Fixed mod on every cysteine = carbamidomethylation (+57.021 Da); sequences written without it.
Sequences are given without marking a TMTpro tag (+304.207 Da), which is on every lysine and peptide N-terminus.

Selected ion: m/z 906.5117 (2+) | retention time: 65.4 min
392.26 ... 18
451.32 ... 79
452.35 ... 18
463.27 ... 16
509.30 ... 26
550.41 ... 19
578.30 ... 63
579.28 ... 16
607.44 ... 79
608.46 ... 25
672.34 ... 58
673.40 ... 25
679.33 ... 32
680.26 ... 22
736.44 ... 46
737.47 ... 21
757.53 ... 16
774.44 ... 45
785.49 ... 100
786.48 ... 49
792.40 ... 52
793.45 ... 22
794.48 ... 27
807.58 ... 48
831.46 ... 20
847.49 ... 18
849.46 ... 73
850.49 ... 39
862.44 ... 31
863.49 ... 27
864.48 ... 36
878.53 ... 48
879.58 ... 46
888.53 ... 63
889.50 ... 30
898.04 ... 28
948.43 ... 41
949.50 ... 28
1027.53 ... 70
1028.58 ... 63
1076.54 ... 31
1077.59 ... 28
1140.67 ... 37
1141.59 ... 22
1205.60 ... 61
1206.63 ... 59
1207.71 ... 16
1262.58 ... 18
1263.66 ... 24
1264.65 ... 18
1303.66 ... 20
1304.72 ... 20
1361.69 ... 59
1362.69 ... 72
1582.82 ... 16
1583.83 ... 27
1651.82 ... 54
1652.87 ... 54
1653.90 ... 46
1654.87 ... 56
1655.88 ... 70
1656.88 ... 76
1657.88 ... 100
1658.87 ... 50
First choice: GFYIYQEGVK, 99%
Calculated monoisotopic mass: 1811.0115 Da | Precursor error: -1.4 ppm | Share of listed intensity explained: 39% | Bond coverage: 8 of 9 | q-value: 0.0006 | Protein match: Trifunctional enzyme subunit alpha, mitochondrial (HADHA, P40939) | Position in protein: 635-644 | Measured neutral mass: 1811.009 Da
Fragment matches: {"y1 +K": 451.32, "y2 +V": 550.41, "y3 +G": 607.44, "y4 +E": 736.44, "y5 +Q": 864.48, "y6 +Y": 1027.53, "y7 +I": 1140.67, "y8 +Y": 1303.66, "b2 +GF": 509.30, "b3 +Y": 672.34, "b4 +I": 785.49, "b5 +Y": 948.43, "b6 +Q": 1076.54, "b7 +E": 1205.60, "b8 +G": 1262.58, "b9 +V": 1361.69, "y5-17": 847.49, "a4": 757.53, "y1 iso1": 452.35, "y3 iso1": 608.46, "b3 iso1": 673.40, "y4 iso1": 737.47, "b4 iso1": 786.48, "b5 iso1": 949.50, "y7 iso1": 1141.59, "y8 iso1": 1304.72}

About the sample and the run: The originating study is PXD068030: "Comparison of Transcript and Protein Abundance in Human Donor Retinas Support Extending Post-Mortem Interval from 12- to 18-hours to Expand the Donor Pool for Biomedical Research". Organism(s): Homo sapiens. The proteins underwent trypsin digestion. The mass spectrometer used was Orbitrap Eclipse, with CID as the fragmentation method. MS2 resolution: low (0.5 m/z tolerance).